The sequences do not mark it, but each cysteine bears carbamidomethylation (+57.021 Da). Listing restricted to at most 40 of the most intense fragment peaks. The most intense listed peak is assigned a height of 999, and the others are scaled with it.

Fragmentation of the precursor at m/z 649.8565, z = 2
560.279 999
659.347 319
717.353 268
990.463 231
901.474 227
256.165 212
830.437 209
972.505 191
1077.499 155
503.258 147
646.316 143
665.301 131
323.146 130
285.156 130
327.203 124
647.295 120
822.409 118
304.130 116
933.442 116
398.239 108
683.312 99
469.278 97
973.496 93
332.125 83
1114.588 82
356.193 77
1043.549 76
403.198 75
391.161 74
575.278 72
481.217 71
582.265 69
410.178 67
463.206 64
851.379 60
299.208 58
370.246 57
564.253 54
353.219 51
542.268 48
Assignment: LAAAAALAANEQGK
Certainty: 0.99
PTMs: none
Intensity explained: 37%
Backbone bonds with an ion: 8 of 13
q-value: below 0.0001
Observed mass: 1297.698 Da
Identified fragments: 575.278 y5 | 646.316 y6 | 717.353 y7 | 830.437 y8 | 901.474 y9 | 972.505 y10 | 1043.549 y11 | 1114.588 y12 | 256.165 b3 | 327.203 b4 | 398.239 b5 | 469.278 b6 | 299.208 a4 | 370.246 a5 | 285.156 int. AAAA

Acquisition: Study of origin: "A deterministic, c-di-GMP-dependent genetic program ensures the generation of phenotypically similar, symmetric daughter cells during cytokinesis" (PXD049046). Sample: Myxococcus xanthus. Sample conditions: material: cells; treatment: biotin 100 µM and cephalexin 35 µg/ml; time: 4 h; medium: 1% CTT liquid medium; extract: streptavidin enrichment of biotinylated proteins, on-bead tryptic digest. Digestion was done with trypsin. Acquisition details: instrument Orbitrap Exploris 480, fragmentation HCD.